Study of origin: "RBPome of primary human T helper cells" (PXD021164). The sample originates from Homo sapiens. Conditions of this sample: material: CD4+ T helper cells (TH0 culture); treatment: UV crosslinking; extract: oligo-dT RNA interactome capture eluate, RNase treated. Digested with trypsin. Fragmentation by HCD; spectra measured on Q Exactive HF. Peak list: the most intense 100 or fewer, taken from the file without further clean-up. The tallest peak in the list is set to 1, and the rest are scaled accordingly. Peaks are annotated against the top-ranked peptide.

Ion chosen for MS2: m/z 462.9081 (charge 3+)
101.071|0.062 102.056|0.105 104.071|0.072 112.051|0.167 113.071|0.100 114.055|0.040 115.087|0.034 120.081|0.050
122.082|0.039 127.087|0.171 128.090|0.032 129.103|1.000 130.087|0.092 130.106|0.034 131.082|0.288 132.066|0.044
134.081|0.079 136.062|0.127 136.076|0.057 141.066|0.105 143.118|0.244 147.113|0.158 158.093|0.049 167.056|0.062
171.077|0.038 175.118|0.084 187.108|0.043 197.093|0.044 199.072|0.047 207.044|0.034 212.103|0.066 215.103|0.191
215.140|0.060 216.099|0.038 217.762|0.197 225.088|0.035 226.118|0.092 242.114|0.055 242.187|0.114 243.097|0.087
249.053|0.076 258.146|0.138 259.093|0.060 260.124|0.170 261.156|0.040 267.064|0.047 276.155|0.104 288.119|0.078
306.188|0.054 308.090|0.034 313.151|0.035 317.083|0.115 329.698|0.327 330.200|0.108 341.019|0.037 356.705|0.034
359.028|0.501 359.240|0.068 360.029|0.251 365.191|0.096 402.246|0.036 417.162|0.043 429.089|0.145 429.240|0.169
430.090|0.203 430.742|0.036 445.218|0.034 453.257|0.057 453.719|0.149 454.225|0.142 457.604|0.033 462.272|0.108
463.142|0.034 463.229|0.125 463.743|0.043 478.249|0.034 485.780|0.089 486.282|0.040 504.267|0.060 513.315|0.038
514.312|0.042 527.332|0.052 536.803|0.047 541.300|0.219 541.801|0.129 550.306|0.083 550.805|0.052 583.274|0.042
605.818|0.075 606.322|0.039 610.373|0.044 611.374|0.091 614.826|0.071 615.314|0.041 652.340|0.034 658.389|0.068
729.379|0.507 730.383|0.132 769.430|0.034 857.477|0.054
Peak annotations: 147.11 (y1 +K); 276.16 (y2 +E); 504.27 (y4 +VE); 729.38 (y6 +PQ); 365.19 (y6(2+)); 857.48 (y7 +K); 429.24 (y7(2+)); 485.78 (y8(2+) +L); 550.31 (y9(2+) +E); 614.83 (y10(2+) +E); 288.12 (b2 +(cam)-TE); 417.16 (b3 +E); 129.10 (y1-H2O); 130.09 (y1-NH3); 258.15 (y2-H2O); 541.30 (y9-H2O(2+)); 605.82 (y10-H2O(2+)); 131.08 (a1); 260.12 (a2); 583.27 (PQVEE internal); 101.07 (immonium Q); 102.06 (immonium E); 130.11 (y1-H2O 13C); 486.28 (y8(2+) 13C); 541.80 (y9-H2O(2+) 13C); 550.81 (y9(2+) 13C); 606.32 (y10-H2O(2+) 13C); 730.38 (y6 13C)
Call: (cam)-TEELKPQVEEK
ID confidence: medium
Other contenders: TE(cam)ELKPQVEEK - very low
Localization is not certain.
From protein: Ras GTPase-activating protein-binding protein 2 (G3BP2, Q9UN86)
Residues: 206-216
Protein's organism: Homo sapiens
Precursor neutral mass: 1385.702 Da